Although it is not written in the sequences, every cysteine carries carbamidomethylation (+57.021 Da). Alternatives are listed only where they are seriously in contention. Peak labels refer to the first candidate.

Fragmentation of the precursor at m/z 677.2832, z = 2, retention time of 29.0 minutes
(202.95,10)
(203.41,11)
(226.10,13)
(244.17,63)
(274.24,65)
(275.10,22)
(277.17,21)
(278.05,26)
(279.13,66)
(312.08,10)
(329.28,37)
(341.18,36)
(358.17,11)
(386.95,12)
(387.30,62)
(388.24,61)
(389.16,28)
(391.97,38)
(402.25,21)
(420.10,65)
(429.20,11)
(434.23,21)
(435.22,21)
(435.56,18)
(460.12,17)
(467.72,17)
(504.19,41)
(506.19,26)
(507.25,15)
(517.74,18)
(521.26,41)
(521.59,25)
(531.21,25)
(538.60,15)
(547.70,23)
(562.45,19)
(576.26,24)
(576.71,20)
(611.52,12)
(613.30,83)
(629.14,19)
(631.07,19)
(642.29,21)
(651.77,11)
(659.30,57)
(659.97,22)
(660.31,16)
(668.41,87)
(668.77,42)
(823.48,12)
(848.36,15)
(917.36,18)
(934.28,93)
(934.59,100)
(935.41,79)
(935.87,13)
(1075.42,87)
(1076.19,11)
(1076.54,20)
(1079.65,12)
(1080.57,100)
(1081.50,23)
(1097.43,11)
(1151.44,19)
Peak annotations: 202.95: b2, 279.13: y2, 420.10: b4, 435.22: y3, 467.72: y8^2, 506.19: y4, 547.70: y9^2, 576.26: y10^2, 631.07: b6, 668.41: p-H2O^2, 848.36: b8, 917.36: y8-NH3, 934.28: y8, 1075.42: b10, 1151.44: y10
Best match: TTGCPNGCARPY
Certainty: confident
Precursor mass error: -6.1 ppm; Bonds covered: 7 of 11; Protein match: Assimilatory sulfite reductase (ferredoxin) (AB1Y20_008650, A0AB34IV53); Peptide ends: one end was not made by the enzyme; Residues the ladder does not order: P5-N6, G7-C8, P11-Y12

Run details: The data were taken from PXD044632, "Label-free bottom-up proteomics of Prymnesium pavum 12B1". Sample from Prymnesium parvum. The sample: strain: 12B1; material: lyophilized cell pellet; extract: tryptic peptides (urea/SDS lysate). Proteins were subjected to digestion with trypsin. Measured on Orbitrap Fusion (CID). Fragment masses are of low resolution, good to about 0.5 m/z.